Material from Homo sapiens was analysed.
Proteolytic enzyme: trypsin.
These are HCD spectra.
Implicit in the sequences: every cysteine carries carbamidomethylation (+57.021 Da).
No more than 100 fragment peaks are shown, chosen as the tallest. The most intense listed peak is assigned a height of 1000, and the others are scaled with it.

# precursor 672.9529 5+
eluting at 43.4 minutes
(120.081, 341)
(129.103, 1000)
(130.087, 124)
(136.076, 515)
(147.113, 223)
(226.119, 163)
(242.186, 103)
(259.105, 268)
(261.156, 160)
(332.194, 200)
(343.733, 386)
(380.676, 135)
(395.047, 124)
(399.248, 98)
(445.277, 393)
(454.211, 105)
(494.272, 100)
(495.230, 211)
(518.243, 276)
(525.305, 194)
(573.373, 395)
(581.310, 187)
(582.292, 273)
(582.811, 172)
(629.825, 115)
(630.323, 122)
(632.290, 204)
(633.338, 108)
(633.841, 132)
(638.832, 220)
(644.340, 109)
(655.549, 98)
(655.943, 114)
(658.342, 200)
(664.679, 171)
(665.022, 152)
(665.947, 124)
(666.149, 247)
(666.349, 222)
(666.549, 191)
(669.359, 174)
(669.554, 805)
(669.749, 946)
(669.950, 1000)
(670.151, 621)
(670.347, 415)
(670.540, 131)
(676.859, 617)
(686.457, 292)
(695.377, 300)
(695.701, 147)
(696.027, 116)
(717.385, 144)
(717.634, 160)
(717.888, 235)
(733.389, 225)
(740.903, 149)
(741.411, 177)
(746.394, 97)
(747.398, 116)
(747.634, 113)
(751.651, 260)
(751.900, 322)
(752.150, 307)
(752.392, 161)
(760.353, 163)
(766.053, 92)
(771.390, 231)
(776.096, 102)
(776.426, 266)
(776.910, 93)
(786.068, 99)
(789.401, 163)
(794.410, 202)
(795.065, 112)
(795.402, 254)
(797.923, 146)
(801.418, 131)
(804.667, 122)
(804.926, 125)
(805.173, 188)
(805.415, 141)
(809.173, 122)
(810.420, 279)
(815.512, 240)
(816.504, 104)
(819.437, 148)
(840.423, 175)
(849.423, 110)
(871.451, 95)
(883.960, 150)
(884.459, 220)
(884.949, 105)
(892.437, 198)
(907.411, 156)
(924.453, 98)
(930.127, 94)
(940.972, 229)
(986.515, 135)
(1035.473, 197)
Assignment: SGNVHHQFQKLLTEFNKSTDAYELKIANK
P(correct): 99%
PTMs: none | Molecular formula: C150H234N42O46 | Precursor mass error: +0.6 ppm | Intensity explained: 74% | Bond coverage: 25 of 28 | Measured neutral mass: 3359.728 Da
Identified fragments:
m/z 120.081: immonium F
m/z 129.103: y1-H2O
m/z 130.087: y1-NH3
m/z 136.076: immonium Y
m/z 147.113: y1
m/z 242.186: internal KL
m/z 259.105: b3
m/z 261.156: y2
m/z 332.194: y3
m/z 343.733: y6^2
m/z 380.676: b7^2
m/z 399.248: y7-H2O^2
m/z 445.277: y4
m/z 454.211: b8^2
m/z 494.272: y13^3
m/z 495.230: b5
m/z 518.243: b9^2
m/z 525.305: y9^2
m/z 573.373: y5
m/z 581.310: y15^3
m/z 582.292: b10^2
m/z 582.811: y10^2
m/z 629.825: b11-H2O^2
m/z 630.323: b11-NH3^2
m/z 632.290: b6
m/z 633.338: y11^2
m/z 633.841: y11^2 iso1
m/z 638.832: b11^2
m/z 655.549: y28^5
m/z 669.359: precursor-H2O^5
m/z 669.554: precursor-NH3^5
m/z 669.749: precursor-NH3^5 iso1
m/z 669.950: precursor-NH3^5 iso2
m/z 670.151: precursor-NH3^5 iso3
m/z 670.347: b17^3
m/z 676.859: y12^2
m/z 686.457: y6
m/z 695.377: b12^2
m/z 695.701: y18^3
m/z 733.389: y19^3
m/z 740.903: y13^2
m/z 741.411: y13^2 iso1
m/z 760.353: b7
m/z 771.390: b20^3
m/z 776.096: y20^3
m/z 776.426: y20^3 iso1
m/z 789.401: y14-NH3^2
m/z 795.065: b21^3
m/z 795.402: b21^3 iso1
m/z 797.923: y14^2
m/z 801.418: b14-H2O^2
m/z 810.420: b14^2
m/z 815.512: y7
m/z 849.423: b22^3
m/z 871.451: y15^2
m/z 883.960: b15^2
m/z 884.459: b15^2 iso1
m/z 892.437: b23^3
m/z 907.411: b8
m/z 930.127: b24^3
m/z 940.972: b16^2
m/z 986.515: y17^2
m/z 1035.473: b9